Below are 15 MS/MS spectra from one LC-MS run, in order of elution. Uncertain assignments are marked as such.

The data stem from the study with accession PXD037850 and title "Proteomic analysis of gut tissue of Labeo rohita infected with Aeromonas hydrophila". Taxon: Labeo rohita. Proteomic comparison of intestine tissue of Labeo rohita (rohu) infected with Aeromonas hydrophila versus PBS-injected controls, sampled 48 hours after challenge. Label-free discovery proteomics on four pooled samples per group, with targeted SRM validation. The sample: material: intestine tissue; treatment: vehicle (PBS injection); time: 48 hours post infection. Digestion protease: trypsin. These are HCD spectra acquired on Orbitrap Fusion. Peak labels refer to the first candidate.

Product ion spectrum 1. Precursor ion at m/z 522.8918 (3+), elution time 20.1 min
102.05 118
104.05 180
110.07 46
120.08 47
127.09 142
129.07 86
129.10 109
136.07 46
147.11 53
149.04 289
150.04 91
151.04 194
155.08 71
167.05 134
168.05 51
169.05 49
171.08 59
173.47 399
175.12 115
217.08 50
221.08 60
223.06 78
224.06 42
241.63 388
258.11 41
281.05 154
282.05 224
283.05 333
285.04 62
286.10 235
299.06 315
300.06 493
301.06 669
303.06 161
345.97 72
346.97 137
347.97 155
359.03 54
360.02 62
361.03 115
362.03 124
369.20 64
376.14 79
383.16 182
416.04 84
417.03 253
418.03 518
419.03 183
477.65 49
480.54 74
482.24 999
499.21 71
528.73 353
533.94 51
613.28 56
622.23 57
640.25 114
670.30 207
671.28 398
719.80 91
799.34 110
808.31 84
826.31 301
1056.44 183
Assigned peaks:
* 175.12 = y_1
* 369.20 = y_3
* 482.24 = y_4
* 241.63 = y_4(2+)
* 613.28 = y_5
* 670.30 = y_6
* 1056.44 = y_10
* 528.73 = y_10(2+)
* 671.28 = y_13(2+)
* 719.80 = y_14(2+)
* 499.21 = y_15(3+)
* 129.07 = b_2
* 258.11 = int P(+15.99)GS
* 286.10 = int P(+15.99)GD
* 383.16 = int PP(+15.99)GD
* 102.05 = E immonium
* 104.05 = M immonium
* 110.07 = H immonium
Assignment: AGPP(+15.99)GDP(+15.99)GSEGMP(+15.99)GHR (70%)

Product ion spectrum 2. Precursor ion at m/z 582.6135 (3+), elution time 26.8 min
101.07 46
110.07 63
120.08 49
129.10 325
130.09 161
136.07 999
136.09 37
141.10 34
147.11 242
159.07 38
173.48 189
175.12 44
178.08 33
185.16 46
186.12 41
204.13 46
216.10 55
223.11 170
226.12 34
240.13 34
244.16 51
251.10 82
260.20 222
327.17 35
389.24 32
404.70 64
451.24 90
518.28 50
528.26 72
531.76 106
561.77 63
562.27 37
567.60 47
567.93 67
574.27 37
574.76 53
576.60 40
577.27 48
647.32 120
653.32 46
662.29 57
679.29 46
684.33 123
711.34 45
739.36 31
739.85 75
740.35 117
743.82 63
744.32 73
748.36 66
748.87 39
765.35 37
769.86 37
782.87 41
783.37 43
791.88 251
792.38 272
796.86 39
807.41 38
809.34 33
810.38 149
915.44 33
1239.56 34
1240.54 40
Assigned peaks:
* 147.11 = y_1
* 260.20 = y_2
* 389.24 = y_3
* 518.28 = y_4
* 647.32 = y_5
* 810.38 = y_6
* 1239.56 = y_9
* 684.33 = y_10(2+)
* 748.36 = y_11(2+)
* 791.88 = y_12(2+)
* 528.26 = y_12(3+)
* 251.10 = b_2
* 679.29 = b_10(2+)
* 129.10 = y_1-H2O
* 130.09 = y_1-NH3
* 792.38 = y_6-H2O
* 739.36 = y_11-H2O(2+)
* 739.85 = y_11-NH3(2+)
* 782.87 = y_12-H2O(2+)
* 223.11 = a_2
* 576.60 = prec-H2O(3+)
* 216.10 = int SQ
* 101.07 = Q immonium
* 136.07 = Y immonium
* 740.35 = y_11-NH3(2+) M+1
* 783.37 = y_12-H2O(2+) M+1
Assignment: YSQKE(+57.02)DKYEEEIK (30%) or YSQKED(+57.02)KYEEEIK (20%) or YSQKEDK(+57.02)YEEEIK (20%)
The fragments leave the site open.

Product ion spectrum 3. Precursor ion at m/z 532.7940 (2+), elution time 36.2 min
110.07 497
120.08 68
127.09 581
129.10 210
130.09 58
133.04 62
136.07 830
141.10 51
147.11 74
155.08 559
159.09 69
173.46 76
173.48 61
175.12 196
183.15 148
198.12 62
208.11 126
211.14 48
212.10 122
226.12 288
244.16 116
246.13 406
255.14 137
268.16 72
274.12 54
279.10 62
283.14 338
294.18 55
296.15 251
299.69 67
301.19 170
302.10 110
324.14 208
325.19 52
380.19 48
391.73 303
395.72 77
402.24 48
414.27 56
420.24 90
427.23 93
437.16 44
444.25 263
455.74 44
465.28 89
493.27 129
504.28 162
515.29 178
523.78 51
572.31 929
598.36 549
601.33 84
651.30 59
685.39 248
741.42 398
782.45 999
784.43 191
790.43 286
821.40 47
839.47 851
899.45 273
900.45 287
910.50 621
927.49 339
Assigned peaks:
* 175.12 = y_1
* 444.25 = y_4
* 515.29 = y_5
* 572.31 = y_6
* 685.39 = y_7
* 782.45 = y_8
* 391.73 = y_8(2+)
* 839.47 = y_9
* 420.24 = y_9(2+)
* 910.50 = y_10
* 504.28 = y_11(2+)
* 155.08 = b_2
* 226.12 = b_3
* 283.14 = b_4
* 380.19 = b_5
* 493.27 = b_6
* 427.23 = y_4-NH3
* 208.11 = b_3-H2O
* 127.09 = a_2
* 198.12 = a_3
* 255.14 = a_4
* 465.28 = a_6
* 183.15 = int PI-CO
* 211.14 = int PI
* 268.16 = int GPI
* 325.19 = int GPIG
Assignment: GPAGPIGAP(+15.99)GVR (70%)

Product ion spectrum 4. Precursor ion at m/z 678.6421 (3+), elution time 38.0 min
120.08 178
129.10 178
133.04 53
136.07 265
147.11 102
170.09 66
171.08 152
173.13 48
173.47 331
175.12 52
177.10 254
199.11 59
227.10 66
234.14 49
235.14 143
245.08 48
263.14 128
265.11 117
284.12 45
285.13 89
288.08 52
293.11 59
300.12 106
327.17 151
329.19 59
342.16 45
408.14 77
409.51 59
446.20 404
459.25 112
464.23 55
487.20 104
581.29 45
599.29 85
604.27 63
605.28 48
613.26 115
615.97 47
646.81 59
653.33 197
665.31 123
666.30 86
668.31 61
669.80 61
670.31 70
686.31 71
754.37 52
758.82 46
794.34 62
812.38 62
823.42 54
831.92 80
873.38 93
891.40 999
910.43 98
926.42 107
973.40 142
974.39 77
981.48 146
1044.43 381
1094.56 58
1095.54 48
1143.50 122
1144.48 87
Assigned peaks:
* 147.11 = y_1
* 234.14 = y_2
* 464.23 = y_4
* 665.31 = y_6
* 794.34 = y_7
* 891.40 = y_8
* 446.20 = y_8(2+)
* 285.13 = b_2
* 342.16 = b_3
* 599.29 = b_6
* 973.40 = b_10
* 487.20 = b_10(2+)
* 1044.43 = b_11
* 1143.50 = b_12
* 129.10 = y_1-H2O
* 873.38 = y_8-H2O
* 668.31 = b_7-H2O
* 199.11 = int PE-CO
* 227.10 = int PE
* 288.08 = int N(+0.98)GD
* 120.08 = F immonium
Assignment: FHGVSASN(+0.98)GDAVPESNTESK (95%)
Calculated mass: 2032.8974 Da | Cleavages seen: 11 of 19 | Order taken from the database: F1-H2, V4-A6, S7-D10, S15-N16, T17-E18

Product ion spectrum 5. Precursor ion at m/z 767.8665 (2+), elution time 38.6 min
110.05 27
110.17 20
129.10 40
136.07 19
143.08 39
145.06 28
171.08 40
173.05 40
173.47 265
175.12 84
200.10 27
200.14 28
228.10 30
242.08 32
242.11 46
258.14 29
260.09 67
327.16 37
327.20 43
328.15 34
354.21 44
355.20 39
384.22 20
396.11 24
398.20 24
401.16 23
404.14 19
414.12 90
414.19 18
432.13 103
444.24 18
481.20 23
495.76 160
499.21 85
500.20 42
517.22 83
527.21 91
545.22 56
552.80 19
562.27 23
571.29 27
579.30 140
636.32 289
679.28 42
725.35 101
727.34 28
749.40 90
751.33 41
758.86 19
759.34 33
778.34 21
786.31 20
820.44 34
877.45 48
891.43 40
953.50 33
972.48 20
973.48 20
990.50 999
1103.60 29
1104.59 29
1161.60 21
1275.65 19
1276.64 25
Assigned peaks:
* 175.12 = y_1
* 990.50 = y_8
* 495.76 = y_8(2+)
* 145.06 = b_1
* 260.09 = b_2
* 545.22 = b_5
* 759.34 = b_7
* 972.48 = y_8-H2O
* 973.48 = y_8-NH3
* 242.08 = b_2-H2O
* 527.21 = b_5-H2O
* 517.22 = a_5
* 758.86 = prec-H2O(2+)
* 401.16 = int DPST
Assignment: (+43.01)-TDPSTLTEEEITR (35%)

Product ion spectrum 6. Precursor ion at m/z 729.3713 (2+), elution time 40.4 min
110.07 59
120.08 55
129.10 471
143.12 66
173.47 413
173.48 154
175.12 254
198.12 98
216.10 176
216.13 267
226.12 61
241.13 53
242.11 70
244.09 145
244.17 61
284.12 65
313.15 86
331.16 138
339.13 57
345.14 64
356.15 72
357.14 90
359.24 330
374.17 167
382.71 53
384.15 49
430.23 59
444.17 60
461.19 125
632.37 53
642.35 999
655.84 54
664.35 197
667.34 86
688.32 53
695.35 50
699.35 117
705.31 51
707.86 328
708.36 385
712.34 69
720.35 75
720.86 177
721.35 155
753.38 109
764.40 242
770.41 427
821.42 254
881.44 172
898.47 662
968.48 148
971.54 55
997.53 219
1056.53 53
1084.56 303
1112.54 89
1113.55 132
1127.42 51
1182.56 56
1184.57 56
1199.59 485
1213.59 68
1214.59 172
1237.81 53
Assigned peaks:
* 175.12 = y_1
* 359.24 = y_3
* 642.35 = y_6
* 770.41 = y_7
* 898.47 = y_8
* 997.53 = y_9
* 1084.56 = y_10
* 1199.59 = y_11
* 664.35 = y_12(2+)
* 374.17 = b_3
* 461.19 = b_4
* 688.32 = b_6
* 753.38 = y_7-NH3
* 881.44 = y_8-NH3
* 1182.56 = y_11-NH3
* 655.84 = y_12-NH3(2+)
* 241.13 = b_2-H2O
* 242.11 = b_2-NH3
* 356.15 = b_3-H2O
* 357.14 = b_3-NH3
* 198.12 = int QP-CO
* 226.12 = int QP
* 284.12 = int PAD
* 313.15 = int KDS-H2O
* 331.16 = int KDS
* 430.23 = int KDSV
Assignment: (+43.01)-SKDSVQQPADALR (90%)
Calculated mass: 1456.7270 Da | Cleavages seen: 9 of 12 | Order taken from the database: P8-D10, A11-L12

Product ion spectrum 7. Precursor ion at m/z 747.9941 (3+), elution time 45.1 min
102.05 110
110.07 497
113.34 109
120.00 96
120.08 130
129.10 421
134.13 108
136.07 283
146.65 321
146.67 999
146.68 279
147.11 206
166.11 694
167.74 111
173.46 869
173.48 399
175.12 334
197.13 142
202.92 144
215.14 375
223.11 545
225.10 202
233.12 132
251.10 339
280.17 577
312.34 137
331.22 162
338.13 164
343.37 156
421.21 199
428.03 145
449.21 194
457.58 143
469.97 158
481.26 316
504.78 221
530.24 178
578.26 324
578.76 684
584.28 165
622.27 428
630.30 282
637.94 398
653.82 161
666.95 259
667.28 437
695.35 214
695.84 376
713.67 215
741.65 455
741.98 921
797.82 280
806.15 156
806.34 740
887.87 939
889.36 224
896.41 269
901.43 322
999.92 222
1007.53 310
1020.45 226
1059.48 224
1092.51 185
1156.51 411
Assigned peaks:
* 175.12 = y_1
* 331.22 = y_2
* 166.11 = y_2(2+)
* 280.17 = y_4(2+)
* 481.26 = y_8(2+)
* 806.34 = y_13(2+)
* 887.87 = y_14(2+)
* 637.94 = y_15(3+)
* 999.92 = y_16(2+)
* 666.95 = y_16(3+)
* 630.30 = b_5
* 1059.48 = y_9-NH3
* 797.82 = y_13-NH3(2+)
* 449.21 = b_4-H2O
* 889.36 = b_15-H2O(2+)
* 102.05 = a_1
* 215.14 = a_2
* 741.65 = prec-H2O(3+)
* 741.98 = prec-NH3(3+)
* 110.07 = H immonium
* 136.07 = Y immonium
* 667.28 = y_16(3+) M+1
Assignment: ELSHYQSC(+57.02)C(+57.02)DSLSDLDRR via the M+1 peak (90%)
Calculated mass: 2239.9586 Da | Cleavages seen: 8 of 17 | Order taken from the database: E1-L2, Q6-D10, S11-D14, L15-D16

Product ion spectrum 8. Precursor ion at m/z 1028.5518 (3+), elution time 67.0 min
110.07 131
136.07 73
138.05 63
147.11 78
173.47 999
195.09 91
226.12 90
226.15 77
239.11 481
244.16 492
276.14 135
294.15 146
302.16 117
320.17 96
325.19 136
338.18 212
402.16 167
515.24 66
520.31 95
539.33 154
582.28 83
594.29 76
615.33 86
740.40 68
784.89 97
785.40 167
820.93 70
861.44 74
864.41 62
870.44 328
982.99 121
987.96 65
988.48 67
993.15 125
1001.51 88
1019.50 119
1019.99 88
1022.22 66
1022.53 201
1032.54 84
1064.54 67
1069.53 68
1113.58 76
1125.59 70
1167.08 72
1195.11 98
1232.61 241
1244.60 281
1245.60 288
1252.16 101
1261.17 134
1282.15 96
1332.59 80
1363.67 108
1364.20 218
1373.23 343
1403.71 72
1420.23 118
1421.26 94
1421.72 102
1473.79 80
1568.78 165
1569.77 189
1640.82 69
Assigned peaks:
* 147.11 = y_1
* 244.16 = y_2
* 520.31 = y_4
* 1373.23 = y_24(2+)
* 239.11 = b_2
* 338.18 = b_3
* 1640.82 = b_14
* 870.44 = b_15(2+)
* 982.99 = b_17(2+)
* 1032.54 = b_18(2+)
* 1282.15 = b_23(2+)
* 1420.23 = b_25(2+)
* 226.15 = y_2-H2O
* 615.33 = y_11-NH3(2+)
* 1252.16 = y_22-NH3(2+)
* 320.17 = b_3-H2O
* 1363.67 = b_12-NH3
* 861.44 = b_15-H2O(2+)
* 1167.08 = b_21-H2O(2+)
* 1022.22 = prec-H2O(3+)
* 1022.53 = prec-NH3(3+)
* 325.19 = int VPQ
* 110.07 = H immonium
* 136.07 = Y immonium
Assignment: HTVPQPNQPRPQPYVPQVGETLVYIPK via the M+1 peak (90%)
Calculated mass: 3081.6400 Da | Cleavages seen: 9 of 26 | Order taken from the database: H1-T2, P4-Y14, P16-Q17, G19-V23, Y24-I25

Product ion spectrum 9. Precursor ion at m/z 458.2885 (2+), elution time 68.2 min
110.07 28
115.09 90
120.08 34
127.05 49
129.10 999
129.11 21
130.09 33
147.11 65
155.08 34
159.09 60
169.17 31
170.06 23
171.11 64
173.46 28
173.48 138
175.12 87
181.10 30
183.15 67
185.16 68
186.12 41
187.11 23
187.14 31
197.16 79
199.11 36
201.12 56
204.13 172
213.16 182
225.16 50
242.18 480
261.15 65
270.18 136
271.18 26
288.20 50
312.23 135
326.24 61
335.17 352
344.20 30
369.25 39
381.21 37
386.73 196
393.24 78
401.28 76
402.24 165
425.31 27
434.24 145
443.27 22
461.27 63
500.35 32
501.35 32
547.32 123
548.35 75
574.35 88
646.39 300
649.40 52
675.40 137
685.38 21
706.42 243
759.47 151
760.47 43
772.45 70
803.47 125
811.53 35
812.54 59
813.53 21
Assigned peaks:
* 147.11 = y_1
* 204.13 = y_2
* 335.17 = y_3
* 434.24 = y_4
* 547.32 = y_5
* 646.39 = y_6
* 759.47 = y_7
* 270.18 = b_2
* 369.25 = b_3
* 130.09 = y_1-NH3
* 186.12 = y_2-H2O
* 187.11 = y_2-NH3
* 129.10 = a_1
* 242.18 = a_2
* 185.16 = int LV-CO
* 213.16 = int LV
* 312.23 = int VLV
* 326.24 = int LVL
* 344.20 = int LVM
* 425.31 = int LVLV
* 443.27 = int VLVM
Assignment: (+57.02)-VLVLVMGK (60%) or (+57.02)-VLVIVMGK (25%)
The sequence fits with Ile and with Leu.

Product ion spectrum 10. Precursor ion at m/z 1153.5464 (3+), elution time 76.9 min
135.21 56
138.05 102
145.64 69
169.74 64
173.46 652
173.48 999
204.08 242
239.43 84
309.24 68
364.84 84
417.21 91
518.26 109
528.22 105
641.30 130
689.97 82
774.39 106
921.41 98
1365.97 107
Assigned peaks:
* 417.21 = y_3
* 518.26 = y_4
* 774.39 = y_6
* 921.41 = y_7
* 528.22 = b_5
* 641.30 = b_6
Assignment: FGGEHIPNSPFQVTALEGDSPDQLM(+15.99)QQTQNR via the M+1 peak (40%) or FGGEHIPNSPFQVTALEGDSP(+15.99)DQLMQQTQNR via the M+1 peak (10%) or FGGEHIPNSP(+15.99)FQVTALEGDSPDQLMQQTQNR via the M+1 peak (10%)
The fragments leave the site open.

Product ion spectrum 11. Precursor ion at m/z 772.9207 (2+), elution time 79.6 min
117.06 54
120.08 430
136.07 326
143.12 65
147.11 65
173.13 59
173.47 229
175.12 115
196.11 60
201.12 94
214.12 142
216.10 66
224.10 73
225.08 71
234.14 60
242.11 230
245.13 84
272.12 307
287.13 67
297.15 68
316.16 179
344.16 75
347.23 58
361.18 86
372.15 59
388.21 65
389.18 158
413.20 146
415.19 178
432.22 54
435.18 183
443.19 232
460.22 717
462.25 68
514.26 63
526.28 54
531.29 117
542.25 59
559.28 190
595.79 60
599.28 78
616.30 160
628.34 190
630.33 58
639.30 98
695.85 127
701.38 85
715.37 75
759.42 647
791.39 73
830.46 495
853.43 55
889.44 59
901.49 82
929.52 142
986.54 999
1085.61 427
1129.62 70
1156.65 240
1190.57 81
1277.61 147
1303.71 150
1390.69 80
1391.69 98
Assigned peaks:
* 147.11 = y_1
* 234.14 = y_2
* 347.23 = y_3
* 462.25 = y_4
* 759.42 = y_7
* 830.46 = y_8
* 929.52 = y_9
* 986.54 = y_10
* 1085.61 = y_11
* 1156.65 = y_12
* 1303.71 = y_13
* 242.11 = b_2
* 389.18 = b_3
* 460.22 = b_4
* 559.28 = b_5
* 616.30 = b_6
* 715.37 = b_7
* 224.10 = b_2-H2O
* 117.06 = a_1
* 214.12 = a_2
* 361.18 = a_3
* 432.22 = a_4
* 531.29 = a_5
* 173.13 = int SL-CO
* 201.12 = int SL
* 245.13 = int PF
* 316.16 = int PFA
* 413.20 = int PSLD
* 526.28 = int PSLDL
* 120.08 = F immonium
Assignment: (+57.02)-SPFAVGVAPSLDLSK (65%)

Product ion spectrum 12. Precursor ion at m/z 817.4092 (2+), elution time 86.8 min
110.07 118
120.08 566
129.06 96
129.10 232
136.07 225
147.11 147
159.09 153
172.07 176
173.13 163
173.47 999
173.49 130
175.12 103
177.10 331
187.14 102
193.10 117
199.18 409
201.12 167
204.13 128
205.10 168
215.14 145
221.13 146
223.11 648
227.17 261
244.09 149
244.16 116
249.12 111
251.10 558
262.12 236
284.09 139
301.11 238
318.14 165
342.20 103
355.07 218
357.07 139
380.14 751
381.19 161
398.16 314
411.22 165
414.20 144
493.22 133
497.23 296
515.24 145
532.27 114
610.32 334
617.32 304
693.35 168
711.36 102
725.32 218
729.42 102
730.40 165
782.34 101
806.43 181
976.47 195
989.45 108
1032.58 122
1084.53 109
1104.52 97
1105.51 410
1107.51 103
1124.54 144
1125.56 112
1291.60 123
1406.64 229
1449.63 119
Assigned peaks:
* 147.11 = y_1
* 617.32 = y_6
* 730.40 = y_7
* 976.47 = y_9
* 1105.51 = y_10
* 1291.60 = y_12
* 1406.64 = y_13
* 227.17 = b_2
* 342.20 = b_3
* 129.10 = y_1-H2O
* 201.12 = y_2-NH3
* 411.22 = b_4-H2O
* 199.18 = a_2
Assignment: LLDSVEDMLGNDIAK via the M+1 peak (90%)
Calculated mass: 1631.8076 Da | Cleavages seen: 7 of 14 | Order taken from the database: S4-V5, D7-M8, G10-A14

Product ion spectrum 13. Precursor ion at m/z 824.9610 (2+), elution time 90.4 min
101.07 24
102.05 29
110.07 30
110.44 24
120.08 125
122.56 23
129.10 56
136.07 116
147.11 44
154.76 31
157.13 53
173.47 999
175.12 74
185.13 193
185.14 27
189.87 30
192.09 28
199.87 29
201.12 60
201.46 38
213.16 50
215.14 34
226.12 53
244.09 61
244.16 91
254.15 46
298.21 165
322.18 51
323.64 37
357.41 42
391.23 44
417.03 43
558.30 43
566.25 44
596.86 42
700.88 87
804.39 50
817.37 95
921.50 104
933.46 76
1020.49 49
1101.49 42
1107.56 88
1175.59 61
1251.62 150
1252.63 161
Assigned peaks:
* 147.11 = y_1
* 244.16 = y_2
* 391.23 = y_3
* 921.50 = y_9
* 1107.56 = y_10
* 1251.62 = y_12
* 185.13 = b_2
* 298.21 = b_3
* 129.10 = y_1-H2O
* 157.13 = a_2
* 120.08 = F immonium
* 1252.63 = y_12 M+1
Assignment: LALVGSWGTTGLTFPK via the M+1 peak (90%)
Calculated mass: 1646.9032 Da | Cleavages seen: 8 of 15 | Order taken from the database: L1-A2, G5-S6, G8-T13

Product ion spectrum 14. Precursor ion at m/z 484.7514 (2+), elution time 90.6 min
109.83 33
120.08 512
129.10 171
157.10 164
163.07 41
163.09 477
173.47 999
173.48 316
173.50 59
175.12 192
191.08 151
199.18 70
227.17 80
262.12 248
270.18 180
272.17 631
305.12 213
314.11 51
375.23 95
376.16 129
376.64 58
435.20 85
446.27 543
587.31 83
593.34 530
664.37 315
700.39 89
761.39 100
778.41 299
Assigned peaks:
* 175.12 = y_1
* 375.23 = y_3
* 446.27 = y_4
* 593.34 = y_5
* 664.37 = y_6
* 778.41 = y_7
* 191.08 = b_1
* 305.12 = b_2
* 376.16 = b_3
* 761.39 = y_7-NH3
* 163.09 = a_1
* 120.08 = F immonium
Assignment: (+43.01)-FNAFASLR (90%)
Calculated mass: 967.4876 Da | Cleavages seen: 6 of 7 | Order taken from the database: S6-L7

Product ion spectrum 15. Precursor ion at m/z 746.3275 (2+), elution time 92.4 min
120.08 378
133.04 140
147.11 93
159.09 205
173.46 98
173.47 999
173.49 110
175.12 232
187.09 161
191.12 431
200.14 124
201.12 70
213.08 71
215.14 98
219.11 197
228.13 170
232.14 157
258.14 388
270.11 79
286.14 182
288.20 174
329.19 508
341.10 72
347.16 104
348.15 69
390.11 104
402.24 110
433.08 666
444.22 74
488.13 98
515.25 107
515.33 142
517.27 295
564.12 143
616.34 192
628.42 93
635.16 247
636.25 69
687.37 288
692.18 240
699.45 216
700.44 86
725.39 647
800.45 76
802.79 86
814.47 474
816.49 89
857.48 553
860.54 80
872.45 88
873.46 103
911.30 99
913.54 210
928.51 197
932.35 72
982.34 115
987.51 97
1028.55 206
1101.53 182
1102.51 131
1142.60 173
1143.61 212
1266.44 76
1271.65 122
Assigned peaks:
* 175.12 = y_1
* 232.14 = y_2
* 347.16 = y_3
* 517.27 = y_5
* 616.34 = y_6
* 687.37 = y_7
* 800.45 = y_8
* 857.48 = y_9
* 928.51 = y_10
* 433.08 = b_3
* 564.12 = b_4
* 635.16 = b_5
* 692.18 = b_6
* 228.13 = int AVG
* 286.14 = int GLD
* 133.04 = C(cam) immonium
Assignment: C(+39.99)EC(+57.02)MAGLAVGLDGR (40%)